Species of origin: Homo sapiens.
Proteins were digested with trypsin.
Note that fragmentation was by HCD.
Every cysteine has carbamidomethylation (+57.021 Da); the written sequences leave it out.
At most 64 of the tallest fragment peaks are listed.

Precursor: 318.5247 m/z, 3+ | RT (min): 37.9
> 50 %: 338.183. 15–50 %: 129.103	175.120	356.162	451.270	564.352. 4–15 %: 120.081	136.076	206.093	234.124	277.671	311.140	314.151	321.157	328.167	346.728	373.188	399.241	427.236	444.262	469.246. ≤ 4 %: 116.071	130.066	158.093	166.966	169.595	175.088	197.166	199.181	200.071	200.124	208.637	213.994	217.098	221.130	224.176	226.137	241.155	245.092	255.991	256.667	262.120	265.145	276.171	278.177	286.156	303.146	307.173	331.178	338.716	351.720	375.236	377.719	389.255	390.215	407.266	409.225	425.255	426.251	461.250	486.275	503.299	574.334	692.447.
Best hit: NFKIIYR (0.95)
Modifications: none; Formula: C46H72N12O10; Calculated monoisotopic mass: 952.5494 Da; Precursor mass error: +3.0 ppm; Explained intensity: 60%; Order not fixed by the main ion series: N1-F2
Peak assignments:
  175.12 y1+
  338.18 y2+
  169.60 y2++
  451.27 y3+
  226.14 y3++
  564.35 y4+
  692.45 y5+
  346.73 y5++
  262.12 b2+
  390.22 b3+
  503.30 b4+
  158.09 y1-NH3+
  321.16 y2-NH3+
  245.09 b2-NH3+
  373.19 b3-NH3+
  486.28 b4-NH3+
  234.12 a2+
  276.17 FK internal
  389.26 FKI internal
  120.08 imm. F
  136.08 imm. Y